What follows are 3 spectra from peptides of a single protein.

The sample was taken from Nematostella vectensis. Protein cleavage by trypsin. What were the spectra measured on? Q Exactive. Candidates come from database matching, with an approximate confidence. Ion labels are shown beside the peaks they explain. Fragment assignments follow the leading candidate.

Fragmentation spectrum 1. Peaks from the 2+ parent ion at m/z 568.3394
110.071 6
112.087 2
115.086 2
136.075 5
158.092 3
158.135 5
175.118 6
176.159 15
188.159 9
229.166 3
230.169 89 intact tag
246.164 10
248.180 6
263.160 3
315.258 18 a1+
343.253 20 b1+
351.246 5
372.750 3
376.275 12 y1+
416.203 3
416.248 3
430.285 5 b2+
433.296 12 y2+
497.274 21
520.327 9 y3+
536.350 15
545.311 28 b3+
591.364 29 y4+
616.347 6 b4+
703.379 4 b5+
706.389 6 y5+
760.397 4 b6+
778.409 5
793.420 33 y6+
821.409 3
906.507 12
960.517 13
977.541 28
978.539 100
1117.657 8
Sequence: [+229.1629]-ISDASGK[+229.1629]
How sure: secure

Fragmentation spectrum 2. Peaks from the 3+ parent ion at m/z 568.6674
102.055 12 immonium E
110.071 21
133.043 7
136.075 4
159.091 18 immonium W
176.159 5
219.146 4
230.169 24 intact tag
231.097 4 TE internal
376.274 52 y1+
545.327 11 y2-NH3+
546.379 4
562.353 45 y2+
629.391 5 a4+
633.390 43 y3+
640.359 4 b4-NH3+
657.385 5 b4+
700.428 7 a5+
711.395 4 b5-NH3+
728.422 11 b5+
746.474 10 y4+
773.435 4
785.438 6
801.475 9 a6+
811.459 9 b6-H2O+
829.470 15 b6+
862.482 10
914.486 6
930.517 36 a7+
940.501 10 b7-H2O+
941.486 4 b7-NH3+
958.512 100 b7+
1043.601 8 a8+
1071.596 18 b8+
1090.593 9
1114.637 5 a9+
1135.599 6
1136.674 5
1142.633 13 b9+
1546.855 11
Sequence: [+229.1629]-REAAATEIAWK[+229.1629]
How sure: secure

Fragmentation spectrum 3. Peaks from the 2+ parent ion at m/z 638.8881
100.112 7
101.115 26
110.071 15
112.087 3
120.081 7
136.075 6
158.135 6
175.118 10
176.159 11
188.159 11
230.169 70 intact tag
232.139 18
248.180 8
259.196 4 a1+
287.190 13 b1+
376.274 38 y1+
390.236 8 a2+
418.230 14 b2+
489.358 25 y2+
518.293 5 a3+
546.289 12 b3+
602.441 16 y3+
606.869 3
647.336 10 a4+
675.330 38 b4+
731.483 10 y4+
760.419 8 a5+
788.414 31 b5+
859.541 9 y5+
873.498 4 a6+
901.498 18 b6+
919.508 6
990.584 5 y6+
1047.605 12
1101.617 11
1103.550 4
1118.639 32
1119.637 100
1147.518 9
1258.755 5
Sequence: [+229.1629]-GMQEILK[+229.1629]
How sure: secure

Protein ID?
Gelsolin-like domain-containing protein (NEMVEDRAFT_v1g158484, A7RGV0).

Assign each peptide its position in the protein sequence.
REAAATEIAWK (30-40), GMQEILK (221-227), ISDASGK (283-289).

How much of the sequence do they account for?
7% coverage, from 25 of 371 residues.